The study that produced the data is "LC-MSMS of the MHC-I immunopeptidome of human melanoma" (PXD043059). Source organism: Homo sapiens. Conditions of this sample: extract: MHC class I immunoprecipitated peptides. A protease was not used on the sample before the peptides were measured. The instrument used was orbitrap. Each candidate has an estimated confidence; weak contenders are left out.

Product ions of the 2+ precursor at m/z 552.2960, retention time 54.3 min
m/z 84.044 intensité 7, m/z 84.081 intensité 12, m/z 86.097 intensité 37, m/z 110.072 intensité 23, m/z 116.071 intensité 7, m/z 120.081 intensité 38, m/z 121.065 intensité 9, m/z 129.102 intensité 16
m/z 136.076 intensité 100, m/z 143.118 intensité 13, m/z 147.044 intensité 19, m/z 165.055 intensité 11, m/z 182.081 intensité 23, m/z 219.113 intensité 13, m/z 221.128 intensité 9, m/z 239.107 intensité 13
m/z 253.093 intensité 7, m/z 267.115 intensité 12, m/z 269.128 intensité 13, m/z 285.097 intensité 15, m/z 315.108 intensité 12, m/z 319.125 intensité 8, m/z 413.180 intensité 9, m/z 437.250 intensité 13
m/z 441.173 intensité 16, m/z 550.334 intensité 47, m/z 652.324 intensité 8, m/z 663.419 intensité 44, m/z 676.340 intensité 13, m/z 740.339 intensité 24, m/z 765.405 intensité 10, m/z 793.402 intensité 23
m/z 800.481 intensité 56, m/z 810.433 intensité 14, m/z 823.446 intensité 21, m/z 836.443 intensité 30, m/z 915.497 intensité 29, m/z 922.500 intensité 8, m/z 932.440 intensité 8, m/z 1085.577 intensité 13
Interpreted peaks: 86.097 = imm L/I, 110.072 = imm H, 136.076 = imm Y, 182.081 = y1, 253.093 = int DH, 413.180 = a4, 437.250 = y3, 441.173 = b4, 550.334 = y4, 663.419 = y5, 800.481 = y6, 823.446 = b7, 915.497 = y7, 922.500 = b8
Ranked matches: {"STDHIIRVY": "99%"}
Modified residues: none; Molecular formula: C49H78N14O15; Error: +0.3 ppm; Matched intensity: 54%; From protein: PH-interacting protein (PHIP, Q8WWQ0); Precursor neutral mass: 1102.577 Da; Order not shown by the fragments: S1-T2